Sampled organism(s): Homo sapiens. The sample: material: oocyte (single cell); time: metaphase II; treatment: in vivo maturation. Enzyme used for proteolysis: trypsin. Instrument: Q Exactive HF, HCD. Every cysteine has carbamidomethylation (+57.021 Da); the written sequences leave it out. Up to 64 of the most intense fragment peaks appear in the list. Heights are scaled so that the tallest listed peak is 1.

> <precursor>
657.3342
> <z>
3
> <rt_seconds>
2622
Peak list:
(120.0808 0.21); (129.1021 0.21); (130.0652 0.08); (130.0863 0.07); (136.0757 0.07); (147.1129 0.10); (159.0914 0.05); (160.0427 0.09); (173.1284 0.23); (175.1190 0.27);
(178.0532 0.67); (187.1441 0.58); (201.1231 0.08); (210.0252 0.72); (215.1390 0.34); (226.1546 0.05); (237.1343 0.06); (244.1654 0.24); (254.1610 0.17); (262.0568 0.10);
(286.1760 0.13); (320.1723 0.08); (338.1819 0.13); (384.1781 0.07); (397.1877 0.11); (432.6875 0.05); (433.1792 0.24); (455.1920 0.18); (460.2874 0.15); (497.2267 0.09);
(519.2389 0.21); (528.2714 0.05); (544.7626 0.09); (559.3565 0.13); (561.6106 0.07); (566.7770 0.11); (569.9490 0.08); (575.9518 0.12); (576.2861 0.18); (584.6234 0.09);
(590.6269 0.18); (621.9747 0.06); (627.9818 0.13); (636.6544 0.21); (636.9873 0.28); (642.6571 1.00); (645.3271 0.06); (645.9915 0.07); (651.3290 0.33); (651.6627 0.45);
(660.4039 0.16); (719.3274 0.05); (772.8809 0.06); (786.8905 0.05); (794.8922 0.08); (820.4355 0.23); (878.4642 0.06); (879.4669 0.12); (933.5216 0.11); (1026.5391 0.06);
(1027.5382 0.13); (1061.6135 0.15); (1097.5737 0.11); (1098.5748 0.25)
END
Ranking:
#1 SLHTLFGDKLCTVATLR with a calcium ion in place of two protons (+37.947 Da); the site is not settled | 90%
Protein match: Albumin (ALB, P02768)
Position in protein: 89-105
Organism: Homo sapiens
Fragment ions: 120.0808 (imm(F)), 173.1284 (a2), 175.1190 (y1), 201.1231 (b2), 286.1760 (internal ATL), 320.1723 (b3-H2O), 338.1819 (b3), 455.1920 (b8^2), 460.2874 (y4), 519.2389 (b9^2), 559.3565 (y5), 566.7770 (b10-H2O^2), 590.6269 (y15^3), 651.3290 (precursor-H2O^3), 651.6627 (precursor-NH3^3), 660.4039 (y6), 820.4355 (y7), 933.5216 (y8), 1061.6135 (y9)